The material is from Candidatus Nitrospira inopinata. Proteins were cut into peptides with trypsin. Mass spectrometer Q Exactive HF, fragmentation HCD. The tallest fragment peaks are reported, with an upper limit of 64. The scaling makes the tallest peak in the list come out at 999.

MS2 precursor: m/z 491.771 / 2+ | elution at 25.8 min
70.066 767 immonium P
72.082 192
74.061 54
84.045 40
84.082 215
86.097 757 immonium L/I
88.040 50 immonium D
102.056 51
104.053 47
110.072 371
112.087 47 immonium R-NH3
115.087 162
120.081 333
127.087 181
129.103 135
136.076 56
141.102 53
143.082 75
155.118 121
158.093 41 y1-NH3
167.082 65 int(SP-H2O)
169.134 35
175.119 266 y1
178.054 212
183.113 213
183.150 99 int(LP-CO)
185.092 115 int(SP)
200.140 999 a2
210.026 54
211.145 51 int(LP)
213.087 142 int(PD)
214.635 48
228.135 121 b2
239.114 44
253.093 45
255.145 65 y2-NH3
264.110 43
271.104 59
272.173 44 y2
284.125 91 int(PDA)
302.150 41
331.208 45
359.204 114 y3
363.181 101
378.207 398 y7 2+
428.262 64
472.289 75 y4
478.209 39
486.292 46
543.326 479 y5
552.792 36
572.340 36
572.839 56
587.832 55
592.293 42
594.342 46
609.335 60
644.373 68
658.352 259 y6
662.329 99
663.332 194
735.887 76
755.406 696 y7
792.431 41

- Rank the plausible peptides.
  NLPDALSPR
Confidence in the match: very strong, 99%
Alternative assignments: -

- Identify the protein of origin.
  branched-chain-amino-acid transaminase (ilvE, A0A0S4KT51), residues 143 to 151.

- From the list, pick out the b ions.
  b2.

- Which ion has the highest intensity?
  You are looking at a2 at m/z 200.140, which corresponds to the first 2 residues (NL), charge 1+, minus CO.

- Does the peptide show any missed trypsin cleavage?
  Zero missed sites.